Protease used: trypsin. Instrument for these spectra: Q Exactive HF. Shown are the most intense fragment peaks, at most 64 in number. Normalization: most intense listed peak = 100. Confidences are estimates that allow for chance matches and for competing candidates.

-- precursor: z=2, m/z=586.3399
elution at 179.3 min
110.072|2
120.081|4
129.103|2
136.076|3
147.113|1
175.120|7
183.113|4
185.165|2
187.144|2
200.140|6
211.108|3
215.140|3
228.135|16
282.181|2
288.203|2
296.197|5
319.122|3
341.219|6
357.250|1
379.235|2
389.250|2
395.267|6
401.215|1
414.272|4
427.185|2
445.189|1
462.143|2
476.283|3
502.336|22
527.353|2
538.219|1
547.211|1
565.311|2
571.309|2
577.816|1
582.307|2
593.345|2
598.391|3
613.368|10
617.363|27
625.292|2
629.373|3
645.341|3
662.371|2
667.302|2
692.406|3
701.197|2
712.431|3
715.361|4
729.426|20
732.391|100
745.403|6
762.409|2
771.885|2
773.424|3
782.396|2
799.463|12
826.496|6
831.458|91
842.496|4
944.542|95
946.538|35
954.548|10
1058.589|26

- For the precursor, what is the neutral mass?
  1170.665 Da, the result of (m/z minus 1.00728) times 2.

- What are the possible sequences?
  LNLVDDLTLR (confident)

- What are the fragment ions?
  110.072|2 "unknown"
120.081|4 "unknown"
129.103|2 "unknown"
136.076|3 "unknown"
147.113|1 "unknown"
175.120|7 "y1"
183.113|4 "unknown"
185.165|2 "unknown"
187.144|2 "internal LT-CO"
200.140|6 "a2"
211.108|3 "b2-NH3"
215.140|3 "internal LT"
228.135|16 "b2"
282.181|2 "unknown"
288.203|2 "y2"
296.197|5 "unknown"
319.122|3 "unknown"
341.219|6 "b3"
357.250|1 "unknown"
379.235|2 "unknown"
389.250|2 "y3"
395.267|6 "unknown"
401.215|1 "unknown"
414.272|4 "unknown"
427.185|2 "unknown"
445.189|1 "unknown"
462.143|2 "unknown"
476.283|3 "unknown"
502.336|22 "y4"
527.353|2 "unknown"
538.219|1 "unknown"
547.211|1 "unknown"
565.311|2 "unknown"
571.309|2 "unknown"
577.816|1 "unknown"
582.307|2 "unknown"
593.345|2 "unknown"
598.391|3 "unknown"
613.368|10 "unknown"
617.363|27 "y5"
625.292|2 "unknown"
629.373|3 "unknown"
645.341|3 "unknown"
662.371|2 "unknown"
667.302|2 "unknown"
692.406|3 "unknown"
701.197|2 "unknown"
712.431|3 "unknown"
715.361|4 "y6-NH3"
729.426|20 "unknown"
732.391|100 "y6"
745.403|6 "unknown"
762.409|2 "unknown"
771.885|2 "unknown"
773.424|3 "unknown"
782.396|2 "unknown"
799.463|12 "unknown"
826.496|6 "unknown"
831.458|91 "y7"
842.496|4 "unknown"
944.542|95 "y8"
946.538|35 "unknown"
954.548|10 "unknown"
1058.589|26 "y9"

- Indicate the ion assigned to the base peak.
  For m/z 732.391, the assignment is y6: the last 6 residues (DDLTLR), charge 1+.